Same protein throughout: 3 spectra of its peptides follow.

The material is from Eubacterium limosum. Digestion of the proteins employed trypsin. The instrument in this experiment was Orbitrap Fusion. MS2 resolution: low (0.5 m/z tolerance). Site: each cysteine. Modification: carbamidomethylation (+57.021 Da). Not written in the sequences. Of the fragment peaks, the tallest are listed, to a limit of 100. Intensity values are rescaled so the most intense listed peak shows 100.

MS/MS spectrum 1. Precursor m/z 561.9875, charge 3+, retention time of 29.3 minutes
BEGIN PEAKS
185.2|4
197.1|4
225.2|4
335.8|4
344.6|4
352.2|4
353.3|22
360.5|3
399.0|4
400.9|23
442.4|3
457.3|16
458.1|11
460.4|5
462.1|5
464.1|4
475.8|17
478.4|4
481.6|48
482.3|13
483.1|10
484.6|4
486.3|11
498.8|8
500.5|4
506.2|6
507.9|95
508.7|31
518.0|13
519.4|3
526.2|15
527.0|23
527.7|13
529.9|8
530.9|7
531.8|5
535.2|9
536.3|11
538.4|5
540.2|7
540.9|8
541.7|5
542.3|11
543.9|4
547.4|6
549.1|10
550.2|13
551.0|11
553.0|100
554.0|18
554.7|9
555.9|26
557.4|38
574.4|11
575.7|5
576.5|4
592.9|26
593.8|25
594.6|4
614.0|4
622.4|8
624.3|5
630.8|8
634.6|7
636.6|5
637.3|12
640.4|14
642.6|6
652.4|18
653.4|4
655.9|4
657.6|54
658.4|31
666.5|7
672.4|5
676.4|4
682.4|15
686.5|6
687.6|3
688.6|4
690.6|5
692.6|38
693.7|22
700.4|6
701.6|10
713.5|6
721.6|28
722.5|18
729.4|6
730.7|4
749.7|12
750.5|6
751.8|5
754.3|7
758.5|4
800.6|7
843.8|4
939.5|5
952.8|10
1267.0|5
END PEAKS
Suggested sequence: EIQEAVTIPVMAKVR
Certainty: 0.99
Could also be: none in contention
Ion assignments: 225.2 is b2-18 | 353.3 is b3-18 | 400.9 is y7^2 | 457.3 is y8^2 | 481.6 is y13^3 | 482.3 is b9-18^2 or b4-18 | 498.8 is y9-18^2 | 507.9 is y9^2 | 540.9 is b10^2 | 555.9 is prec-18^3 | 557.4 is y10^2 | 592.9 is y11^2 | 652.4 is b6-18 | 657.6 is y12^2 | 721.6 is y13^2 | 800.6 is y7

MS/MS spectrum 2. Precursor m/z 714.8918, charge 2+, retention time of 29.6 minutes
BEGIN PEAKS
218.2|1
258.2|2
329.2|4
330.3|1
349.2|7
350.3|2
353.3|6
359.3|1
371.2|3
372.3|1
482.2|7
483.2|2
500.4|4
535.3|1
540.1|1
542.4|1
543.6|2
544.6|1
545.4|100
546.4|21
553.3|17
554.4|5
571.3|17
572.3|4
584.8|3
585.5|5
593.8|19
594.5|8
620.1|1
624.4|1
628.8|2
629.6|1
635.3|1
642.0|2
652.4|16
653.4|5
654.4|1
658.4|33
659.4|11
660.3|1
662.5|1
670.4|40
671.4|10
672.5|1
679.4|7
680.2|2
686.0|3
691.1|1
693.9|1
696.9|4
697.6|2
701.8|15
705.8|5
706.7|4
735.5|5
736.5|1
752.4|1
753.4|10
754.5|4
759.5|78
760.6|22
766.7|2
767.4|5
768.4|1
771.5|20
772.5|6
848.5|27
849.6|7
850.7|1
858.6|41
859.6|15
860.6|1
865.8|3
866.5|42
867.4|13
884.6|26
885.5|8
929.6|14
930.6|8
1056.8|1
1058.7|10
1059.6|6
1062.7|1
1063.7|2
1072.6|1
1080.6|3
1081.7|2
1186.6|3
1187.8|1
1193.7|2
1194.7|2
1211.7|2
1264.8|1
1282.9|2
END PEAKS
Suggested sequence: EIQEAVTIPVMAK
Certainty: 0.99
Could also be: none in contention
Ion assignments: 349.2 is y3 | 350.3 is y3 isotope | 353.3 is b3-18 | 371.2 is b3 | 482.2 is b4-18 | 500.4 is b4 | 545.4 is y5 | 546.4 is y5 isotope | 553.3 is b5-18 | 571.3 is b5 | 572.3 is b5 isotope | 584.8 is y11-18^2 | 593.8 is y11^2 | 652.4 is b6-18 | 658.4 is y6 | 659.4 is y6 isotope | 670.4 is b6 | 671.4 is b6 isotope | 753.4 is b7-18 | 759.5 is y7 | 760.6 is y7 isotope | 771.5 is b7 | 772.5 is b7 isotope | 858.6 is y8 | 859.6 is y8 isotope | 866.5 is b8-18 | 884.6 is b8 | 885.5 is b8 isotope | 929.6 is y9 | 930.6 is y9 isotope | 1058.7 is y10 | 1059.6 is y10 isotope | 1080.6 is b10 | 1081.7 is b10 isotope | 1186.6 is y11 | 1187.8 is y11 isotope | 1193.7 is b11-18 | 1211.7 is b11

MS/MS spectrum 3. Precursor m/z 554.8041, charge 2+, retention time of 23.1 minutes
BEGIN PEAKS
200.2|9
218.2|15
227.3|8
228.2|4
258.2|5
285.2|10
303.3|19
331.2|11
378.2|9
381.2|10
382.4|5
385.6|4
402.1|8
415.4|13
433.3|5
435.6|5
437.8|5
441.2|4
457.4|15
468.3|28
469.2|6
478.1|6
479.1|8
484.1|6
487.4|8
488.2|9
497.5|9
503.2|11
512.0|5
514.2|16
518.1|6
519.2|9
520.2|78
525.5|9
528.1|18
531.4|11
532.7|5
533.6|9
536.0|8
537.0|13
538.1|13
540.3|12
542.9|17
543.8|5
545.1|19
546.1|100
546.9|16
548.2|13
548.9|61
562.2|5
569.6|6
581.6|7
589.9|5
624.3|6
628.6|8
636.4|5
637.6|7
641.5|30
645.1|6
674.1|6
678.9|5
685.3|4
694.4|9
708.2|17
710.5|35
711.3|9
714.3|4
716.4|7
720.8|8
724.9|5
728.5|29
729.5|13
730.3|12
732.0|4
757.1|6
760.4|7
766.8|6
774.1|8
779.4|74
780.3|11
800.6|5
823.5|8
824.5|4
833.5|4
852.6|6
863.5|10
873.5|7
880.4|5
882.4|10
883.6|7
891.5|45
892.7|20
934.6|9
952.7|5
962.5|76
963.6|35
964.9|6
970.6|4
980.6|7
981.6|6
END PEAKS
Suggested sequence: REELISYAK
Certainty: 0.99
Could also be: none in contention
Ion assignments: 200.2 is y2-18 | 218.2 is y2 | 258.2 is a2 | 381.2 is y3 | 415.4 is b3 | 468.3 is y4 | 469.2 is y4 isotope | 546.1 is prec-18^2 | 624.3 is b5-17 | 641.5 is b5 | 694.4 is y6 | 710.5 is b6-18 | 711.3 is b6-18 isotope | 728.5 is b6 | 729.5 is b6 isotope | 823.5 is y7 | 824.5 is y7 isotope | 863.5 is a7 | 873.5 is b7-18 | 891.5 is b7 | 892.7 is b7 isotope | 934.6 is y8-18 or a8 | 952.7 is y8 | 962.5 is b8 | 963.6 is b8 isotope

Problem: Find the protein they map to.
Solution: Pyridoxal 5'-phosphate synthase subunit PdxS (pdxS, A0ABT5UWK1).

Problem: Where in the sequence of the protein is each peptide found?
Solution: EIQEAVTIPVMAK (65-77), EIQEAVTIPVMAKVR (65-79), REELISYAK (175-183).

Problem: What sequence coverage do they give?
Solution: That is 24 of 290 residues, so 8%.